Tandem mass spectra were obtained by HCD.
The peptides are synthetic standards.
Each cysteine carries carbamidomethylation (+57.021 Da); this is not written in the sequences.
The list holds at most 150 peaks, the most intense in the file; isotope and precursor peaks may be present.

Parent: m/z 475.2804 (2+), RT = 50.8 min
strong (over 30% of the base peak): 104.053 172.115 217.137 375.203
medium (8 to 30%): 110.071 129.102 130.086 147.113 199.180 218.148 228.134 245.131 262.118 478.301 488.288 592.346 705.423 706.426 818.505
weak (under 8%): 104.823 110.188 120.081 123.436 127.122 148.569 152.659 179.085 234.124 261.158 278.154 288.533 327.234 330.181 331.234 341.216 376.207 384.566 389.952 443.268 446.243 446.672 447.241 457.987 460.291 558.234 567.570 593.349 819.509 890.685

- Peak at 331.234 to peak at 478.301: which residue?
  The peaks are 147.067 apart, matching phenylalanine (F) with residue mass 147.068.

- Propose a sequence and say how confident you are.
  {"MLINFLAK": "99%"}

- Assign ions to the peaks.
  104.053 = imm. M | 120.081 = imm. F | 129.102 = y1-H2O | 130.086 = y1-NH3 | 147.113 = y1 | 217.137 = a2 | 218.148 = y2 | 228.134 = internal-IN | 234.124 = internal-NF-CO | 245.131 = b2 | 261.158 = internal-FL | 262.118 = internal-NF | 331.234 = y3 | 341.216 = internal-LIN | 375.203 = internal-INF | 376.207 = internal-INF isotope | 460.291 = y4-H2O | 478.301 = y4 | 488.288 = internal-LINF | 592.346 = y5 | 593.349 = y5 isotope | 705.423 = y6 | 706.426 = y6 isotope | 818.505 = y7 | 819.509 = y7 isotope

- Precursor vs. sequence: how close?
  Calc. m/z 475.2806, error -0.4 ppm.